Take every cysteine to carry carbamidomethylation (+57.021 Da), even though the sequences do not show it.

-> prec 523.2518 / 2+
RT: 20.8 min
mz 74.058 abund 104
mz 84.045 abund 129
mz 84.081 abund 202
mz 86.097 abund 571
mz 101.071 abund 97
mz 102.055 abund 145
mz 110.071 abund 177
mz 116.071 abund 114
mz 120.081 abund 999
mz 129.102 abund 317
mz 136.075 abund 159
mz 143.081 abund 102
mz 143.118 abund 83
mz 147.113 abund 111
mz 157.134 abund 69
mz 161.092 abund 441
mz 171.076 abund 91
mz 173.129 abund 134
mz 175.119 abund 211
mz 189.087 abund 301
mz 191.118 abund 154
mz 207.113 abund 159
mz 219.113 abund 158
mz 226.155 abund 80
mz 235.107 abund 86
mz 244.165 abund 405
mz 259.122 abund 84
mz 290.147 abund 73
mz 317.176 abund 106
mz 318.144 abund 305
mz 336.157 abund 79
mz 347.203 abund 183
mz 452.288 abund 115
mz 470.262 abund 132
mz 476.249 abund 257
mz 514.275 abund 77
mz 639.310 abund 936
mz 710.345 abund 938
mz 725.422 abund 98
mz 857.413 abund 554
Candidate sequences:
- TSFAYETAR | 99%
Chemical formula: C46H68N12O16
Calculated monoisotopic mass: 1044.4876 Da
Precursor error: +1.4 ppm
Intensity explained: 66%
Backbone bonds with an ion: 6 of 8
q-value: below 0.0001
Protein: Sugar phosphate phosphatase (SMACR_08203, A0A8S8ZD29)
Position in protein: 16-24
Protein's organism: Sordaria macrospora
Stretches of unproven order: T1-S2, T7-A8
Ion assignments:
- 175.12: y1 +R
- 347.20: y3 +TA
- 476.25: y4 +E
- 639.31: y5 +Y
- 710.35: y6 +A
- 857.41: y7 +F
- 189.09: b2 +TS
- 336.16: b3 +F
- 171.08: b2-H2O
- 318.14: b3-H2O
- 161.09: a2
- 191.12: FA-CO internal
- 207.11: SF-CO internal
- 219.11: FA internal
- 235.11: SF internal
- 84.05: immonium E-H2O
- 102.06: immonium E
- 120.08: immonium F
- 136.08: immonium Y

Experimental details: Derived from Sordaria macrospora. Digestion of the proteins employed trypsin.